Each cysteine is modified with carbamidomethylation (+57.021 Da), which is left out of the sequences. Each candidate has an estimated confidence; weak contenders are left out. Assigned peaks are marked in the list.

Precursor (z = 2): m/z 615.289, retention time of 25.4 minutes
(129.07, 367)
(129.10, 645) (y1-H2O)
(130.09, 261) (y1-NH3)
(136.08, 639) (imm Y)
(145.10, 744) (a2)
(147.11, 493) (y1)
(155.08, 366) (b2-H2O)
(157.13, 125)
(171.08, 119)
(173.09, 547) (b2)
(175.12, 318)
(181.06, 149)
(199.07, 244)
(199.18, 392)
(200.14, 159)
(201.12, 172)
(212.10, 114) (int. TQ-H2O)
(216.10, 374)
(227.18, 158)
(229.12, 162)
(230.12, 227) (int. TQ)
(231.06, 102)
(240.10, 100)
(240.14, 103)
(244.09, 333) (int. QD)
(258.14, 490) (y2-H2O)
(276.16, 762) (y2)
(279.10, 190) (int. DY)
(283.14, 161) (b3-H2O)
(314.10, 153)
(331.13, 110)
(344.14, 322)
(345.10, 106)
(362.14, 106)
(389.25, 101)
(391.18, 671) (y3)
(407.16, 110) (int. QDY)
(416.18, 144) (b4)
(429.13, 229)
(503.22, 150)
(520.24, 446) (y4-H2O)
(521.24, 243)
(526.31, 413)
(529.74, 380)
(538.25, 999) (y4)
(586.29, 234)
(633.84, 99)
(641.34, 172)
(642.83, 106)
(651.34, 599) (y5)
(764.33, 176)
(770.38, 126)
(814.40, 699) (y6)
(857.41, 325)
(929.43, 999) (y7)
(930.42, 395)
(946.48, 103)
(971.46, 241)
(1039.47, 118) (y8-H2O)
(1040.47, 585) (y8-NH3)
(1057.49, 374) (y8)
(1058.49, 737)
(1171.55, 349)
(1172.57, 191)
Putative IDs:
  ATQDYLFDEK	high, 99%
Chemical formula: C55H80N12O20
Calculated mass: 1228.5612 Da
Matched intensity: 58%
Neutral mass: 1228.563 Da
Looks chimeric with: TNDDLLLSNSEDHTIR, charge 3, m/z 614.97; its peaks: y1 = 175.12 | b2 = 216.10 | b3 = 331.13 | y3 = 389.25 | y4 = 526.31 | y5 = 641.34 | y6 = 770.38 | y7 = 857.41 | y8 = 971.46 | y9 = 1058.49

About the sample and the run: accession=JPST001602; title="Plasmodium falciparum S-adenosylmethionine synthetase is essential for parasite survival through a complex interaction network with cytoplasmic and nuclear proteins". Sample details: organism: Plasmodium falciparum; strain: NF54; extract: streptavidin pull-down of biotinylated proteins; method: nanoLC-MS/MS Orbitrap Exploris 480 DDA positive mode. The sample was digested using trypsin. Fragmentation used: HCD.